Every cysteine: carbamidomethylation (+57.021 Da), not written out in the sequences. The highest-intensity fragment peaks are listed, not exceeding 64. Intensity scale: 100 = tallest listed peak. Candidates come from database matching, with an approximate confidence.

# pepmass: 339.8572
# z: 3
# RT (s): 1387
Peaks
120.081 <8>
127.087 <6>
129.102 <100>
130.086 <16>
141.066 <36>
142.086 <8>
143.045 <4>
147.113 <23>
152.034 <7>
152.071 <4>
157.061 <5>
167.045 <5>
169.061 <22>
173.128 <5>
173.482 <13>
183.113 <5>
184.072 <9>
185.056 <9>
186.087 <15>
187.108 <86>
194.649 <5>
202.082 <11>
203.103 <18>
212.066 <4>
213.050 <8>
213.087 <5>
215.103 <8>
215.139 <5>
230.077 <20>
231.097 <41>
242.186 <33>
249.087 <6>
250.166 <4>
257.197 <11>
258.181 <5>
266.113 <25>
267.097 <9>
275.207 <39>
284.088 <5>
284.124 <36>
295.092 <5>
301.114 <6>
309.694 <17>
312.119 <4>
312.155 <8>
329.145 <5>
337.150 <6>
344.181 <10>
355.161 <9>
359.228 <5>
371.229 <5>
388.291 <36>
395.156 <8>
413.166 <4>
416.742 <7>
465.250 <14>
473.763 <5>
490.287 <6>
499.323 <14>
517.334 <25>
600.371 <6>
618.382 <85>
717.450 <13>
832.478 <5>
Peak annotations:
m/z 129.102: y(1)-H2O
m/z 618.382: y(5)
m/z 275.207: y(2)
m/z 388.291: y(3)
m/z 517.334: y(4)
m/z 147.113: y(1)
m/z 169.061: b(2)-NH3
m/z 309.694: y(5)^2+
m/z 130.086: y(1)-NH3
m/z 186.087: b(2)
m/z 465.250: y(8)-NH3^2+
m/z 499.323: y(4)-H2O
m/z 717.450: y(6)
m/z 257.197: y(2)-H2O
m/z 344.181: internal TEL
m/z 416.742: y(7)^2+
m/z 301.114: b(3)
m/z 600.371: y(5)-H2O
m/z 473.763: y(8)^2+
m/z 194.649: y(3)^2+
m/z 258.181: y(2)-NH3
m/z 284.088: b(3)-NH3
m/z 371.229: internal ELK
m/z 329.145: internal NDV
m/z 832.478: y(7)
m/z 359.228: y(6)^2+
m/z 250.166: y(4)-H2O^2+
Top candidate: ANDVTELKK
Reliability: almost certain, 99%
Molecular formula: C43H76N12O16
Theoretical neutral mass: 1016.5502 Da
Explained intensity: 51%
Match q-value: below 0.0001
Residues whose order the peaks leave open: none

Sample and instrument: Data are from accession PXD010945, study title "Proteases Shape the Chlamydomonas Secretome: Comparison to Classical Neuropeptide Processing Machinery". The sample derives from Chlamydomonas reinhardtii. The sample: material: soluble secretome of mating gametes; extract: SDS-PAGE gel slice, tryptic digest. The peptides come from proteins digested with trypsin. Spectra from Orbitrap Fusion, fragmentation method HCD.